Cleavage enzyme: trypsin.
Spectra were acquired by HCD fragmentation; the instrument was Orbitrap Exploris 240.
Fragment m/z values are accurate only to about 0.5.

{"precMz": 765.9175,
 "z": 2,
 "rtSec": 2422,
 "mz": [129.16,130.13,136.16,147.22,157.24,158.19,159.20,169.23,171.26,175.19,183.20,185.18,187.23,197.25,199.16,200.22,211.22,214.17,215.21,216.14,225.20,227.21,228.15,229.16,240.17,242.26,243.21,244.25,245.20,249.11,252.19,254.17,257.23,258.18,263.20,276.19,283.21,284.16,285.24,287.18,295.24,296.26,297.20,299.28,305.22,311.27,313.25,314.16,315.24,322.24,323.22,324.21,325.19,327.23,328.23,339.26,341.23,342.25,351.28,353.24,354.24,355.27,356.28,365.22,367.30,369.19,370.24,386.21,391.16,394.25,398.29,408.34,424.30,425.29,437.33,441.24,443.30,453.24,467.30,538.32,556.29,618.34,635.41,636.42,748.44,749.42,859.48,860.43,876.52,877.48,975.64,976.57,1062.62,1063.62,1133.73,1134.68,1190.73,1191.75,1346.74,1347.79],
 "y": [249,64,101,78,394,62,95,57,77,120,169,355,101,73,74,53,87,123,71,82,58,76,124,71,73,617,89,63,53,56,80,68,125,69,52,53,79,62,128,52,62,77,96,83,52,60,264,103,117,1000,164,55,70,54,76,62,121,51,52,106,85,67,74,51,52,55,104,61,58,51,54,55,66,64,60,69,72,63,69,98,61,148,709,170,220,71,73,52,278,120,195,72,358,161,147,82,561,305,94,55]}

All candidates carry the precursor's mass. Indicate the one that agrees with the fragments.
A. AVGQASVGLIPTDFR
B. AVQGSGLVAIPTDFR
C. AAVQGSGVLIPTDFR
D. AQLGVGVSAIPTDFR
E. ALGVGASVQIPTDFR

E, namely ALGVGASVQIPTDFR. Matches (b and y ions) = 9 for A, 10 for B, 8 for C, 11 for D and 17 for E.

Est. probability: 0.99
Ions assigned: {"175.19": "y1", "322.24": "y2", "437.33": "y3", "538.32": "y4", "635.41": "y5", "748.44": "y6", "876.52": "y7", "1062.62": "y9", "1133.73": "y10", "1190.73": "y11", "1346.74": "y13", "185.18": "b2", "242.26": "b3", "341.23": "b4", "398.29": "b5", "556.29": "b7", "305.22": "y2-NH3", "618.34": "y5-NH3", "859.48": "y7-NH3", "157.24": "a2", "214.17": "a3", "313.25": "a4", "370.24": "a5", "975.64": "y8 or b11-H2O", "636.42": "y5 iso1", "749.42": "y6 iso1", "860.43": "y7-NH3 iso1", "877.48": "y7 iso1", "1063.62": "y9 iso1", "1134.68": "y10 iso1", "1191.75": "y11 iso1", "1347.79": "y13 iso1"}